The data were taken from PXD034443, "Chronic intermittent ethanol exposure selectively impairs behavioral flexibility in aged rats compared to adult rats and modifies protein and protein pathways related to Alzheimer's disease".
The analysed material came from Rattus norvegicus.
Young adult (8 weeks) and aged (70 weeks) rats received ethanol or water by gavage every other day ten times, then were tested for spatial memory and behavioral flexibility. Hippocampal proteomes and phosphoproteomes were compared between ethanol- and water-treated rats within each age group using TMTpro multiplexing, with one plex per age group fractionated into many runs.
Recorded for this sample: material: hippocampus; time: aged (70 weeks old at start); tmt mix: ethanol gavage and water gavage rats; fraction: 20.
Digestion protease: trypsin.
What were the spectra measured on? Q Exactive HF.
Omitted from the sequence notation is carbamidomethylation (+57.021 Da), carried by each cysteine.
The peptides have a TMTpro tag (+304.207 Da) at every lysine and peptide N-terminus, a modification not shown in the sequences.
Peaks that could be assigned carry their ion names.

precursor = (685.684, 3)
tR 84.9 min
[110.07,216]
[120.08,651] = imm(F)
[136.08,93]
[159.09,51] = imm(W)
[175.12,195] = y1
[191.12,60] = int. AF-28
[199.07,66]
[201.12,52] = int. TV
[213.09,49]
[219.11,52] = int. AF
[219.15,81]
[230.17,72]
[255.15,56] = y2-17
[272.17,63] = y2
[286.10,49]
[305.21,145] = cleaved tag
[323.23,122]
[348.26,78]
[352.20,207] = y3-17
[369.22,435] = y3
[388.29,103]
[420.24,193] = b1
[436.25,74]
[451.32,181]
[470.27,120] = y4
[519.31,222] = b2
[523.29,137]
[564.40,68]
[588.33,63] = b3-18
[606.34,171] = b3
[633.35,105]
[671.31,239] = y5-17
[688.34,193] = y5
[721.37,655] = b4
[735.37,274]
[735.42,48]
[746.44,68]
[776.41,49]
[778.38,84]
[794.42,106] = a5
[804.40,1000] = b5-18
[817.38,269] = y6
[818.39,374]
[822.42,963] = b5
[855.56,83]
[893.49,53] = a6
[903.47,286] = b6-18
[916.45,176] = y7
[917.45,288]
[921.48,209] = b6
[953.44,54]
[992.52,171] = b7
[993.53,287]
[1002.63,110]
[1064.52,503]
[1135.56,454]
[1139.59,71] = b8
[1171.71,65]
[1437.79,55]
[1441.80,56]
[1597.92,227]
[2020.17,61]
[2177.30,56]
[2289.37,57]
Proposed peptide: DVSDTVAFVEW[+31.9898]TPPR (confidence 0.90)
Mods: dioxidation on W11
Formula: C86[13C]7H140N20[15N]2O30
Theoretical neutral mass: 2054.0281 Da
Matched intensity: 60%
Bond coverage: 14 of 14
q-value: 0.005
Order not shown by the fragments: none